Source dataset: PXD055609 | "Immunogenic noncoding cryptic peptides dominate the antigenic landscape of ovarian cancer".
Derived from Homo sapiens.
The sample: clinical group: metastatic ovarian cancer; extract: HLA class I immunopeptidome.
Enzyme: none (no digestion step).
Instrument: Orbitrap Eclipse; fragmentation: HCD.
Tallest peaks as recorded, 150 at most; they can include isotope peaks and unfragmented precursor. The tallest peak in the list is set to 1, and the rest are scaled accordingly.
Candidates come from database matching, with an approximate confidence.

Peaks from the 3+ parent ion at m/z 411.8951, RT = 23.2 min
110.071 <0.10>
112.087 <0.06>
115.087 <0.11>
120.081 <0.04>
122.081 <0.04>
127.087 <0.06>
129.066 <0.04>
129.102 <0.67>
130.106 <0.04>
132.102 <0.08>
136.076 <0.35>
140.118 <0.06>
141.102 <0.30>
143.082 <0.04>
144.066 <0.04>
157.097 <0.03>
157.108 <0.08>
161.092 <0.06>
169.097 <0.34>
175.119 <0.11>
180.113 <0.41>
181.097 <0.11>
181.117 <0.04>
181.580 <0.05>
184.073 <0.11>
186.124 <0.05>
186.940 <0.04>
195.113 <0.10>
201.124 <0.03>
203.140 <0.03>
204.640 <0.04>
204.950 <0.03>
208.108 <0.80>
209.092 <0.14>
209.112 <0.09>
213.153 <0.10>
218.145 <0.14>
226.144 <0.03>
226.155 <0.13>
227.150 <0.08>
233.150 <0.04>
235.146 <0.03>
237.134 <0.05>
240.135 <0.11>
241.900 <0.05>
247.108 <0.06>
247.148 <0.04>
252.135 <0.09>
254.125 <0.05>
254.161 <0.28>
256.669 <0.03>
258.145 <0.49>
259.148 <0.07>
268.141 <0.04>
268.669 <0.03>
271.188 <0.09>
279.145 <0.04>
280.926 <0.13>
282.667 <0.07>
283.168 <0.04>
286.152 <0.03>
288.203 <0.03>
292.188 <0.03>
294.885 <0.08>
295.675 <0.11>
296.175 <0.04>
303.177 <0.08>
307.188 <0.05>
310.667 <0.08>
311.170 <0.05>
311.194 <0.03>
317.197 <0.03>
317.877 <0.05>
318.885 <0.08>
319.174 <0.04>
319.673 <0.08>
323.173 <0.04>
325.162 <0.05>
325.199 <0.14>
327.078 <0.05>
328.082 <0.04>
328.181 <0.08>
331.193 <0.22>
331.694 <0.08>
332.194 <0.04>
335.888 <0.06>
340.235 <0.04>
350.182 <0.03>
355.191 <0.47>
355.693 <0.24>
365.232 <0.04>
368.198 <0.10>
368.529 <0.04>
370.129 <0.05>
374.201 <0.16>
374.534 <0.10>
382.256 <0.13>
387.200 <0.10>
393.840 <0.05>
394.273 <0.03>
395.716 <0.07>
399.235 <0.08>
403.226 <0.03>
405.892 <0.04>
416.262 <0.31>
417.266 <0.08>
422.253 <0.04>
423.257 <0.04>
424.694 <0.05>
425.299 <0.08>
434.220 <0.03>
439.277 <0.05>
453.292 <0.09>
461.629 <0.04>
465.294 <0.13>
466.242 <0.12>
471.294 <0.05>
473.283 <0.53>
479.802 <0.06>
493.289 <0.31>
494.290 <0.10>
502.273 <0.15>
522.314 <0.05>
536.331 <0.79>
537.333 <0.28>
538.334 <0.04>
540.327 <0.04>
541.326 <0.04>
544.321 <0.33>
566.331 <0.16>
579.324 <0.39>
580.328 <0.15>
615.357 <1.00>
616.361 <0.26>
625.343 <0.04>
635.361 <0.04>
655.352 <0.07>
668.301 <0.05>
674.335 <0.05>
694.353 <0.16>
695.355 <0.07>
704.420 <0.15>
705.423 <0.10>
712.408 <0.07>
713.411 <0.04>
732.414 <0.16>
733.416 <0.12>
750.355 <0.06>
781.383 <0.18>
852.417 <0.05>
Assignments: 132.102 -> y(1) +L, 288.203 -> y(2) +R, 416.262 -> y(3) +Q, 579.324 -> y(4) +Y, 694.353 -> y(5) +D, 781.383 -> y(6) +S, 852.417 -> y(7) +A, 254.161 -> b(2) +RP, 382.256 -> b(3) +K, 453.292 -> b(4) +A, 227.150 -> b(4)^2+, 540.327 -> b(5) +S, 655.352 -> b(6) +D, 328.181 -> b(6)^2+, 399.235 -> y(3)-NH3, 237.134 -> b(2)-NH3, 365.232 -> b(3)-NH3, 218.145 -> b(4)-H2O^2+, 522.314 -> b(5)-H2O, 319.174 -> b(6)-H2O^2+, 425.299 -> a(4), 405.892 -> parent-H2O^3+, 112.087 -> imm R-NH3, 136.076 -> imm Y, 417.266 -> y(3) isotope, 580.328 -> y(4) isotope, 695.355 -> y(5) isotope
Best match: RPKASDYQRL, probability 99%
Mods: none
Error: +0.7 ppm
Explained intensity: 18%
Bond coverage: 8 of 9
Protein match: Trans-Golgi network integral membrane protein 2 (TGOLN2, O43493)
Location: 424-433
Protein's organism: Homo sapiens
Order not shown by the fragments: R1-P2